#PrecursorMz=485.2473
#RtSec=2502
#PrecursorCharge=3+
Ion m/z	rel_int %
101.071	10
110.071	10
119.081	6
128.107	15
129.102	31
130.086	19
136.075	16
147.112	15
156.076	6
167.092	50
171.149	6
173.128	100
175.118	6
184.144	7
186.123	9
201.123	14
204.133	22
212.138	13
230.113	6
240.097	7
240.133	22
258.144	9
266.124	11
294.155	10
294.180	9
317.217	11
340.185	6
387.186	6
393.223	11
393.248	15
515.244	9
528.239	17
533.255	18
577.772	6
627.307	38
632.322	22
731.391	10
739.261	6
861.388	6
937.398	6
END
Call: SIVVH[Carbamidomethyl]ADQDDLGK, highly likely
Mods: carbamidomethylation on H5 | Formula: C61H100N18O23 | Calculated monoisotopic mass: 1452.7209 Da | Precursor mass error: -0.6 ppm | Intensity explained: 55% | Cleavages seen: 7 of 12 | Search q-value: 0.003 | Observed mass: 1452.720 Da
Ions assigned: a2 = 173.128; y11²⁺ = 627.307; y1-H2O = 129.102; y2 = 204.133; y1-NH3 = 130.086; y9²⁺ = 528.239; y1 = 147.112; b2 = 201.123; int(VVH[Carbamidomethyl]) = 393.223; int(H[Carbamidomethyl]A) = 266.124; y3 = 317.217; imm(H) = 110.071; imm(Q) = 101.071; int(VH[Carbamidomethyl]) = 294.155; y2-H2O = 186.123; y10²⁺ = 577.772; y8 = 861.388

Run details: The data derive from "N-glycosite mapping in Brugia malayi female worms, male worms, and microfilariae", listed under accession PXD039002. Taxonomy: Brugia malayi. Sample details: material: microfilariae; time: microfilariae; treatment: PNGase F deglycosylation in 18O water; extract: total tryptic peptides (no enrichment). For digestion, trypsin was used. The spectra come from Q Exactive, and fragmentation was by HCD.